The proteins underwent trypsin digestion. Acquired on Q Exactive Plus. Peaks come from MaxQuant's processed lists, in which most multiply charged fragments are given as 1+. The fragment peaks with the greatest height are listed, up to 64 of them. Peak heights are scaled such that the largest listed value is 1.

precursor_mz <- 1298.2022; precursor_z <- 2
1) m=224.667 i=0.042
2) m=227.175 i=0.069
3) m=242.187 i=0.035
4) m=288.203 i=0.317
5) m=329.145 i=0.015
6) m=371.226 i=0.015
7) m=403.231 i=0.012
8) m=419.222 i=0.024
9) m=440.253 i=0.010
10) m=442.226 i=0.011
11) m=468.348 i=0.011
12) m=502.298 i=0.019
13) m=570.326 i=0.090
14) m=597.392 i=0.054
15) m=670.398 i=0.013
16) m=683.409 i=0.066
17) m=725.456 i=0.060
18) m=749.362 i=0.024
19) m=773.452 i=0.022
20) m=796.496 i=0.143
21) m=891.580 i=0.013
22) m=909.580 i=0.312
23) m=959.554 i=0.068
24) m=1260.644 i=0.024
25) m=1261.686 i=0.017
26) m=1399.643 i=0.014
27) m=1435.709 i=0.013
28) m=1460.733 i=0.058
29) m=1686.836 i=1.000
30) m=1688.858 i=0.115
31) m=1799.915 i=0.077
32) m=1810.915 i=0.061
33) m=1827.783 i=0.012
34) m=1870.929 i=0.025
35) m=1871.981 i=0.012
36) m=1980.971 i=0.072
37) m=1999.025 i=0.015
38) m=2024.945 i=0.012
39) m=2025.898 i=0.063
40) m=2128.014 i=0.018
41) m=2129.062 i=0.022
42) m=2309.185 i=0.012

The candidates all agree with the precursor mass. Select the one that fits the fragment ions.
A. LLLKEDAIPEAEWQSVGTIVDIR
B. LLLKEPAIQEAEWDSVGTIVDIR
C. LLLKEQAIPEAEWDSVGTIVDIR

LLLKEQAIPEAEWDSVGTIVDIR, labeled C.

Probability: 99%
Peak labels:
ion	m/z
y2	288.203
y3	403.231
y4	502.298
y7	773.452
y9	959.554
y11	1260.644
y13	1460.733
y15	1686.836
y16	1799.915
y17	1870.929
y18	1999.025
y19	2128.014
b2	227.175
b4	468.348
b5	597.392
b6	725.456
b7	796.496
b8	909.580
y18-H2O	1980.971
b8-H2O	891.580
int. LK	242.187
int. EQA	329.145
int. LKE	371.226